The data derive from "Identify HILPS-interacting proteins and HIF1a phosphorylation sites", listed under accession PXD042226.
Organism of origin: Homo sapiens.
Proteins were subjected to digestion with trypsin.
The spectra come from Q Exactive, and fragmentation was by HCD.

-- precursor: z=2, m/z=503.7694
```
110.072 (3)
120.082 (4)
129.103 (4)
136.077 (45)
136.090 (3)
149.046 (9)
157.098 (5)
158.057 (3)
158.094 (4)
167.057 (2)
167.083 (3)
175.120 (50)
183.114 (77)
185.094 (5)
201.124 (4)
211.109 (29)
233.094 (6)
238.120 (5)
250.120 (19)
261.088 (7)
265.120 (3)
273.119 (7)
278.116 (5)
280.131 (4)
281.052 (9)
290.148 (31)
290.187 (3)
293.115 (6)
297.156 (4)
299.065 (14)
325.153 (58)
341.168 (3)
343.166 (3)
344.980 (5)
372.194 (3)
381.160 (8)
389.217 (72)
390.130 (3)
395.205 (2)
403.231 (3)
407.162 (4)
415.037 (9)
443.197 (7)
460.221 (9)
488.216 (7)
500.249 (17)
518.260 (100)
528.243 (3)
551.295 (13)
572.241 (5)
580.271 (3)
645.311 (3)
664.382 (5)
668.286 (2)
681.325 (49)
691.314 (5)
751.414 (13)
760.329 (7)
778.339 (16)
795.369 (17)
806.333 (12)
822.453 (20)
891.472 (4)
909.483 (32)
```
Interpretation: PSASLGVGYR
Assignment confidence: 99%
Next best: none
PTMs: none
Elemental formula: C44H71N13O14
Calculated mass: 1005.5243 Da
Error: -0.1 ppm
Intensity explained: 30%
Backbone bonds with an ion: 7 of 9
Protein match: RNA-binding protein 14 (RBM14, Q96PK6)
Organism: Homo sapiens
Measured neutral mass: 1005.524 Da
Peptide ends: one end was not made by the enzyme
Order not shown by the fragments: G6-V7, G8-Y9
Identified fragments:
  175.120 y(1)
  395.205 y(3)
  551.295 y(5)
  664.382 y(6)
  751.414 y(7)
  822.453 y(8)
  909.483 y(9)
  185.094 b(2)
  343.166 b(4)
  158.094 y(1)-NH3
  891.472 y(9)-H2O
  167.083 b(2)-H2O
  238.120 b(3)-H2O
  325.153 b(4)-H2O
  157.098 a(2)
  136.077 imm. Y